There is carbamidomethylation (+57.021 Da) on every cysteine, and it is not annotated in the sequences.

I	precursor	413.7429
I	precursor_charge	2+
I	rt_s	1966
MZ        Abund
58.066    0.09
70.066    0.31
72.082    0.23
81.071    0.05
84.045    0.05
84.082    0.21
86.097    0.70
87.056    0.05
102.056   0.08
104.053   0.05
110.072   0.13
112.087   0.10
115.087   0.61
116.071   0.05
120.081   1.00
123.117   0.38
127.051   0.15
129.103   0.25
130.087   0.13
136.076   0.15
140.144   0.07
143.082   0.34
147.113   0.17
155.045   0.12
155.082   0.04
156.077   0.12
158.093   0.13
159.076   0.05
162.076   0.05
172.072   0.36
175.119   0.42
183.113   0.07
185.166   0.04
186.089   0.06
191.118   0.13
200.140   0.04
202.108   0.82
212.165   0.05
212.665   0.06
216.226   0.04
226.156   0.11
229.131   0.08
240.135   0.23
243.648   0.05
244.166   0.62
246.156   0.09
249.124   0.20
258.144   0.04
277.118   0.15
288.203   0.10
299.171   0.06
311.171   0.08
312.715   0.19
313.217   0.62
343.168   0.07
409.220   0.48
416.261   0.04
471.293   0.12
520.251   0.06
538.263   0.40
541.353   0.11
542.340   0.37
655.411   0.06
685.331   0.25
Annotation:
m/z 147.113: y1 +K
m/z 244.166: y2 +P
m/z 471.293: y4 +NL
m/z 655.411: y6 +IA
m/z 172.072: b2 +GN
m/z 129.103: y1-H2O
m/z 130.087: y1-NH3
m/z 226.156: y2-H2O
m/z 155.045: b2-NH3
m/z 299.171: internal-NIA
m/z 70.066: P immonium
m/z 84.082: K-NH3 immonium
m/z 86.097: L/I immonium
m/z 87.056: N immonium
Peptide call: GNIANLPK (confidence 0.98)
Chemical formula: C36H63N11O11; Monoisotopic mass: 825.4709 Da; Precursor error: +0.5 ppm; Intensity explained: 26%; Cleavages seen: 4 of 7; Termini: one end was not made by the enzyme; Order not fixed by the main ion series: G1-N2, I3-A4, N5-L6

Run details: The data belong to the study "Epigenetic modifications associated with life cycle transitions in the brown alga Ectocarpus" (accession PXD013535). Sample species: Ectocarpus siliculosus. The sample was digested using trypsin. The instrument in this experiment was Q Exactive HF-X; ions were fragmented by HCD.